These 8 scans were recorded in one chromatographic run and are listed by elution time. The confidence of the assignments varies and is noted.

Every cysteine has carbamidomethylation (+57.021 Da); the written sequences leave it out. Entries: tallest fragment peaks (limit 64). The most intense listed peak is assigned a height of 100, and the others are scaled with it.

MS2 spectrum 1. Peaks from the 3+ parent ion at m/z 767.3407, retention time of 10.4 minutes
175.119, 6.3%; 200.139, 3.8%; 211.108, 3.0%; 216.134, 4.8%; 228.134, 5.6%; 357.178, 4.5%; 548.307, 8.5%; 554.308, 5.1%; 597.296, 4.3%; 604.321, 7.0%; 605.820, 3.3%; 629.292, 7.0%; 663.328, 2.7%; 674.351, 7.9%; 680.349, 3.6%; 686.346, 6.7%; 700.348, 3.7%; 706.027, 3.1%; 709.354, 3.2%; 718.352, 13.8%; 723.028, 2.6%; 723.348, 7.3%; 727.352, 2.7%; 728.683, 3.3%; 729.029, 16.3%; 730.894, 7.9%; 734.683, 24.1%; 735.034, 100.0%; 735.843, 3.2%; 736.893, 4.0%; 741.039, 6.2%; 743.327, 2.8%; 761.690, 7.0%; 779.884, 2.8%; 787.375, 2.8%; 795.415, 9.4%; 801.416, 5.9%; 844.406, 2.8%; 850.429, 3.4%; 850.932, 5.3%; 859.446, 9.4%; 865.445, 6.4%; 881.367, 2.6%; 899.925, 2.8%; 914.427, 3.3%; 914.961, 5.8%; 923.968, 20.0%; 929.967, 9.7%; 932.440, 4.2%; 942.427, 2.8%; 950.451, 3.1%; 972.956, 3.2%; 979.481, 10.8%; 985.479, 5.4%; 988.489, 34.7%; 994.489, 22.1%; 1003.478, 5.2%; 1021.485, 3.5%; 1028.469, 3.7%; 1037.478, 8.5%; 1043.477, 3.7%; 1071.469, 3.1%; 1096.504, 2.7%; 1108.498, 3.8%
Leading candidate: KGEGDAAPSEEKAGSAETES(ph)AAK
Confidence: possible, 40%
Runners-up: KGEGDAAPSEEKAGS(ph)AETESAAK (unlikely, 30%); KGEGDAAPSEEKAGSAET(ph)ESAAK (unlikely, 20%)
The site of the modification is ambiguous.
Interpreted peaks (best match):
200.139,y2-H2O+
629.292,b7+
734.683,prec-H3PO4+++
787.375,y16-H3PO4++
914.427,a10+
932.440,y10-H3PO4+
942.427,b10+
1003.478,y11-H3PO4+
1028.469,b22-H3PO4++
1037.478,y22-H3PO4++
1071.469,b11+

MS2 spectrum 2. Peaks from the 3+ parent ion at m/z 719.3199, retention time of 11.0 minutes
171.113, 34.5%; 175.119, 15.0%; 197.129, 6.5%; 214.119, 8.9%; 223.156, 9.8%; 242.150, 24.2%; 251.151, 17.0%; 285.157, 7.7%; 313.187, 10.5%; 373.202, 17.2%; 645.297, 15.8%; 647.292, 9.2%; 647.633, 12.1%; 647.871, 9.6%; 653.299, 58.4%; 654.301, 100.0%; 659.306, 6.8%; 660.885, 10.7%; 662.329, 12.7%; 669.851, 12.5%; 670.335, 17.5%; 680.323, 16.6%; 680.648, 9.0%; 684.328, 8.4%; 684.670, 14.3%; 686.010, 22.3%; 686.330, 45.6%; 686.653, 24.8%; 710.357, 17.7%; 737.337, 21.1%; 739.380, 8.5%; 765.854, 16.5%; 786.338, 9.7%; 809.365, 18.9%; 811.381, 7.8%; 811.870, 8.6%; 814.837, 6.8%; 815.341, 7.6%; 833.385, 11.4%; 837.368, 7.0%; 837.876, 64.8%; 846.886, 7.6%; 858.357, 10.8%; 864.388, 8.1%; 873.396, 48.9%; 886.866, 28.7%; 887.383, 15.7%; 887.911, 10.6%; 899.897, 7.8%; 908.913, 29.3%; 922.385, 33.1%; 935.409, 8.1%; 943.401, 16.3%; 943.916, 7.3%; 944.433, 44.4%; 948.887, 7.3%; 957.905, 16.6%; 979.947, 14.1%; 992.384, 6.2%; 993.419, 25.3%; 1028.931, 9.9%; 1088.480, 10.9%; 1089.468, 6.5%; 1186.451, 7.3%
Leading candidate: VAAAAGSGPS(ph)PPCSPGHDRER
Confidence: likely, 80%
Runners-up: VAAAAGSGPSPPCS(ph)PGHDRER (unlikely, 15%)
The site of the modification is ambiguous.
Interpreted peaks (best match):
171.113,b2+
175.119,y1+
214.119,internal AAA
242.150,b3+
285.157,internal AAAA
313.187,b4+
645.297,y11-H2O++
654.301,y11++
686.653,prec-H3PO4+++
737.337,y13-H3PO4++
765.854,y14-H3PO4++
809.365,y15-H3PO4++
814.837,y14++
815.341,y14++ isotope
837.876,y16-H3PO4++
858.357,y15++
873.396,y17-H3PO4++
886.866,y16++
908.913,y18-H3PO4++
922.385,y17++
944.433,y19-H3PO4++
948.887,y18-H2O++
957.905,y18++
979.947,y20-H3PO4++
993.419,y19++
1028.931,y20++

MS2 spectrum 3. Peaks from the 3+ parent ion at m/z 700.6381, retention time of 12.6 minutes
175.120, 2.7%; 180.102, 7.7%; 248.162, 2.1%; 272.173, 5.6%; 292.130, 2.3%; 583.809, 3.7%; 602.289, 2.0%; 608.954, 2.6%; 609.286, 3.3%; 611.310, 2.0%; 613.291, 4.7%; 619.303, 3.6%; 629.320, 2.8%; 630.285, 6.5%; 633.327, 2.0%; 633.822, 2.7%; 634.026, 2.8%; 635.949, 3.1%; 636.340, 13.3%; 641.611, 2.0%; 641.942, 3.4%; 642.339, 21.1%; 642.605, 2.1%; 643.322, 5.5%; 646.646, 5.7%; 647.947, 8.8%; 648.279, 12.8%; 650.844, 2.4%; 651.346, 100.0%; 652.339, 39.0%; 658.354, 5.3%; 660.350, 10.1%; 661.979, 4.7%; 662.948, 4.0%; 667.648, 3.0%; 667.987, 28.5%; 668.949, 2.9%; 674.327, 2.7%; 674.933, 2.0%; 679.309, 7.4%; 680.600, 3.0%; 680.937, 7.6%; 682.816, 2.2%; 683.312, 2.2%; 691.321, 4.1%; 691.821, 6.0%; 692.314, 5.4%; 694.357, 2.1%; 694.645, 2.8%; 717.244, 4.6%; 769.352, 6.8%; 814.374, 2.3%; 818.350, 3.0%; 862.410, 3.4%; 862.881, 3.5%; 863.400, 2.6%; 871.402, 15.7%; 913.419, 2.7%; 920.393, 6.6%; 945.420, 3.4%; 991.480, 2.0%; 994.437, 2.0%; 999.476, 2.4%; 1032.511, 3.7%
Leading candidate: IM(ox)GFHRPGSGS(ph)EEENQTK
Confidence: likely, 65%
Runners-up: IM(ox)GFHRPGS(ph)GSEEENQTK (unlikely, 25%)
The site of the modification is ambiguous.
Interpreted peaks (best match):
180.102,y3-NH3++
248.162,y2+
602.289,y5-NH3+
619.303,y5+
667.987,prec-H3PO4+++
679.309,prec-CH4SO+++
692.314,b13-H3PO4++
694.645,prec-H2O+++
769.352,y14-H3PO4++
818.350,y14++
871.402,y16-H3PO4++
920.393,y16++
999.476,b9+

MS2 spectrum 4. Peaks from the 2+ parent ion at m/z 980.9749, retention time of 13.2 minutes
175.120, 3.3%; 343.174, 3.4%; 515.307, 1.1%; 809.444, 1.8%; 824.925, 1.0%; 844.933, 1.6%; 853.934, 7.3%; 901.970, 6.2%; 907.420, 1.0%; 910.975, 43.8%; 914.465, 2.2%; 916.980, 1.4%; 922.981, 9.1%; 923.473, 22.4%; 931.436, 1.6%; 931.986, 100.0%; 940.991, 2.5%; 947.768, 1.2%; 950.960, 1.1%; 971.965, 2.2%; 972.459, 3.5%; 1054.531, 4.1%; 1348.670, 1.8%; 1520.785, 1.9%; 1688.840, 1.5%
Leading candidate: RADLNQGIGEPQS(ph)PSRR
Confidence: probable, 90%
Precursor error: +3.9 ppm
Interpreted peaks:
175.120,y1+
343.174,b3+
515.307,y4+
809.444,y7-H3PO4+
844.933,b16-H3PO4++
853.934,y16-H3PO4++
907.420,y7+
931.986,prec-H3PO4++
971.965,prec-H2O++
972.459,prec-NH3++
1054.531,b10+
1348.670,b13-H3PO4+
1688.840,b16-H3PO4+

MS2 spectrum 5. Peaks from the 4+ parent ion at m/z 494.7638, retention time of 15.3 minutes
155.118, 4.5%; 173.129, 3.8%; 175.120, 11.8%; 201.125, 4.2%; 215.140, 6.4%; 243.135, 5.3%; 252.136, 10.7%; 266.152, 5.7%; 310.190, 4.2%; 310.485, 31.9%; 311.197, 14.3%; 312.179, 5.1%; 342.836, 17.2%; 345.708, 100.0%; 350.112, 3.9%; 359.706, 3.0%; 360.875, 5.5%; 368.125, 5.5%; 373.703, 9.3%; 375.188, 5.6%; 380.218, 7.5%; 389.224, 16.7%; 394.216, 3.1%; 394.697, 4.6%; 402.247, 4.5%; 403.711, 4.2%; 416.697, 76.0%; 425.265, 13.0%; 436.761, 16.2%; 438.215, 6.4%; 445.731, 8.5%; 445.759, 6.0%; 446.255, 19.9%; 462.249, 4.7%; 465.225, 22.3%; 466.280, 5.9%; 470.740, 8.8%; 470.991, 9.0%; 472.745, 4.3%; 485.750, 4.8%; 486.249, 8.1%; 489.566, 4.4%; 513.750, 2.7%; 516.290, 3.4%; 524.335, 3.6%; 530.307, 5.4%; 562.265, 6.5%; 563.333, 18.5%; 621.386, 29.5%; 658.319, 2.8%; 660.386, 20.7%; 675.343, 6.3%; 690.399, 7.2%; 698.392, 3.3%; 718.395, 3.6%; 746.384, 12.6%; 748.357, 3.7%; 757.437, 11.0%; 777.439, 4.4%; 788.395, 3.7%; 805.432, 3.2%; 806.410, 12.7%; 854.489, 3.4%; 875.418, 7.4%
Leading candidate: (ac)-M(ox)ERARPEPPPPPPPPPR
Confidence: probable, 90%
Precursor error: +8.2 ppm
Interpreted peaks:
175.120,y1+
466.280,y4+
516.290,y10-NH3++
563.333,y5+
660.386,y6+
757.437,y7+
854.489,y8+

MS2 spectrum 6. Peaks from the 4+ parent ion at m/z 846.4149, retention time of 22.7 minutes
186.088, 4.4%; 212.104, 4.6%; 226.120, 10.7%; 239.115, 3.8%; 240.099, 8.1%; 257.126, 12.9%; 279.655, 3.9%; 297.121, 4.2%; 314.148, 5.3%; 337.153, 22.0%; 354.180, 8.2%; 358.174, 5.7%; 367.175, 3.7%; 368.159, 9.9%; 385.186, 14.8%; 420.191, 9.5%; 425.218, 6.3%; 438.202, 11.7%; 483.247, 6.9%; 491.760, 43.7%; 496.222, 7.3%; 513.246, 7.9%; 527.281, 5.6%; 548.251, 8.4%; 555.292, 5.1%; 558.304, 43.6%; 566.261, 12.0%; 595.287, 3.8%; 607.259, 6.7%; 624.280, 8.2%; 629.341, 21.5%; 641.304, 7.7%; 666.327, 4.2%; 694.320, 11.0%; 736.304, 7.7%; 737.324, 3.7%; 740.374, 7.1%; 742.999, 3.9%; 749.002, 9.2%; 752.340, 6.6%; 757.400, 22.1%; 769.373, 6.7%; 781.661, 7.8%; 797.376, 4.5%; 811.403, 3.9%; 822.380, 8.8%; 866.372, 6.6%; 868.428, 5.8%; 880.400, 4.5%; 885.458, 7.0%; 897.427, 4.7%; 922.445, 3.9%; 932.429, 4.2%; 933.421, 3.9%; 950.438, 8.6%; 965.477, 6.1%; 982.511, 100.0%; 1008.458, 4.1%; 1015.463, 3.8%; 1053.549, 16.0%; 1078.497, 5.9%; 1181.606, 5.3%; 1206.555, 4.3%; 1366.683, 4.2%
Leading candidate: (pyro)-QPQTQQQQQQQQQQQGLGQQAPQQAPSQAR
Confidence: confident, 99%
Precursor error: +4.3 ppm
Interpreted peaks:
186.088,internal QG
226.120,internal PQ
257.126,internal QQ
279.655,y5++
314.148,internal QQG
337.153,b3+
354.180,internal PQQ
358.174,internal QTQ
385.186,internal QQQ
420.191,b4-H2O+
425.218,internal QQAP
438.202,b4+
483.247,y9-NH3++
491.760,y9++
513.246,internal QQQQ
527.281,y10++
548.251,b5-H2O+
558.304,y5+
566.261,b5+
629.341,y6+
666.327,a6+
694.320,b6+
740.374,y7-NH3+
757.400,y7+
822.380,b7+
868.428,y8-NH3+
885.458,y8+
922.445,a8+
932.429,b8-H2O+
950.438,b8+
965.477,y9-NH3+
982.511,y9+
1053.549,y10+
1078.497,b9+
1181.606,y11+
1206.555,b10+
1366.683,y13+

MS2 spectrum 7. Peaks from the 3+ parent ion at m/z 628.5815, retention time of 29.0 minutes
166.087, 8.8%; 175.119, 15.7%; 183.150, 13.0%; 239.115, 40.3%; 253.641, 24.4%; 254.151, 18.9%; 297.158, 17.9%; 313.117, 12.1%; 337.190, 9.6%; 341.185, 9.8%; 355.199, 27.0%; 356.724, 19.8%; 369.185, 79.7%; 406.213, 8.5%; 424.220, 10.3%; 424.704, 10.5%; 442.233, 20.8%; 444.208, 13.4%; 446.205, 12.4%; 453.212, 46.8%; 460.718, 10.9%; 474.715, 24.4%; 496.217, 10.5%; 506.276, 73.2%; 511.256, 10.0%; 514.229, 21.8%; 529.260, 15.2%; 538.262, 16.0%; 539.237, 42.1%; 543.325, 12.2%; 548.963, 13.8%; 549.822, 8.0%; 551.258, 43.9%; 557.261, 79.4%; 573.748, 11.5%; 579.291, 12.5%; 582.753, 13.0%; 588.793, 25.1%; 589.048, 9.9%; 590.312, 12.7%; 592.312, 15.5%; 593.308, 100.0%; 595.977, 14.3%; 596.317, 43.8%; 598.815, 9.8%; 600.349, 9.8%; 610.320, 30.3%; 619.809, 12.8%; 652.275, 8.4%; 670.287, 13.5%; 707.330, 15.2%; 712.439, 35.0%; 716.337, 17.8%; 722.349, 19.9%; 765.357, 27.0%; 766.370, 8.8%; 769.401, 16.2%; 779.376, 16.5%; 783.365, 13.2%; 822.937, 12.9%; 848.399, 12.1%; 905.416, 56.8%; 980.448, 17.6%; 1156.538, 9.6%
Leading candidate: THSTSS(ph)SIGS(ph)GESPFSR
Confidence: possible, 60%
Runners-up: THSTSSS(ph)IGS(ph)GESPFSR (unlikely, 25%); THSTS(ph)SSIGS(ph)GESPFSR (unlikely, 5%); THS(ph)TSSSIGS(ph)GESPFSR (unlikely, 5%)
The site of the modification is ambiguous.
Interpreted peaks (best match):
175.119,y1+
239.115,b2+
253.641,y4++
297.158,y5++
424.704,y8-H3PO4++
453.212,y9-H3PO4++
496.217,b5-H2O+
506.276,y4+
514.229,b5+
593.308,y5+
670.287,b7-H3PO4+
722.349,y6+
779.376,y7+
783.365,b8-H3PO4+
848.399,y8-H3PO4+
905.416,y9-H3PO4+

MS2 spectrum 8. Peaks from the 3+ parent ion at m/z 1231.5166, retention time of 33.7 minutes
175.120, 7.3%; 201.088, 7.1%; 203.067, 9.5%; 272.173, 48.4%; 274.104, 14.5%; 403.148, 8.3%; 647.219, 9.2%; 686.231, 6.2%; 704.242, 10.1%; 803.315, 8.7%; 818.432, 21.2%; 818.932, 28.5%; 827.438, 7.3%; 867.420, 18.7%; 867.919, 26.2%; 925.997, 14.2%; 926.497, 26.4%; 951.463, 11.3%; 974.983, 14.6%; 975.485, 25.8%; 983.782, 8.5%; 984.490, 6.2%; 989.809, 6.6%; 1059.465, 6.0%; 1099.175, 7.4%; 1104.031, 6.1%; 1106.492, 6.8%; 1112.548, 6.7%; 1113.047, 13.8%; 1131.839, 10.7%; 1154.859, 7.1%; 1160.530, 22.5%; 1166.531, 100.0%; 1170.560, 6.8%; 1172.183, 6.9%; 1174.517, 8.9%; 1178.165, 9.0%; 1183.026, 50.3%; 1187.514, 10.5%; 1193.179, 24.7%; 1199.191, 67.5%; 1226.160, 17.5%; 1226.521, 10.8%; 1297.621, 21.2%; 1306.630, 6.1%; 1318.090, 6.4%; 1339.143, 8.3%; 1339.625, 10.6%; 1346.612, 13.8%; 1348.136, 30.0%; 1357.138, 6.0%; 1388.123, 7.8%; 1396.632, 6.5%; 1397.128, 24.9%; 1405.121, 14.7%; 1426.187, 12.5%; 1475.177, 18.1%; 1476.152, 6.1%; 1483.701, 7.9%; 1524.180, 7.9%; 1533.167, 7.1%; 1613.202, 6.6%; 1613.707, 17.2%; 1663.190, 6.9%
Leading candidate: SDAEEDGVTGS(ph)QDEEDSKPKAEEDEILNRS(ph)PR
Confidence: likely, 65%
Runners-up: SDAEEDGVT(ph)GSQDEEDSKPKAEEDEILNRS(ph)PR (unlikely, 20%)
The site of the modification is ambiguous.
Interpreted peaks (best match):
175.120,y1+
203.067,b2+
272.173,y2+
274.104,b3+
403.148,b4+
647.219,b6+
686.231,b7-H2O+
704.242,b7+
803.315,b8+
818.432,y14-H3PO4++
818.932,y14-H3PO4++ isotope
867.420,y14++
867.919,y14++ isotope
925.997,y16-H3PO4++
926.497,y16-H3PO4++ isotope
974.983,y16++
975.485,y16++ isotope
1112.548,y19-H3PO4++
1113.047,y19-H3PO4++ isotope
1396.632,y24-H3PO4++

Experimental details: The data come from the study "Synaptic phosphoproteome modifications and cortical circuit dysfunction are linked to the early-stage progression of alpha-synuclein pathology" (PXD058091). The sample under study is from Mus musculus. Sample details: strain: C57; material: sensorimotor cortex homogenate; treatment: alpha-synuclein preformed fibrils; time: 3 months post-injection; extract: phosphopeptide enrichment (PolyMAC). Digestion enzyme: trypsin. Acquisition details: instrument Orbitrap Fusion Lumos, fragmentation HCD.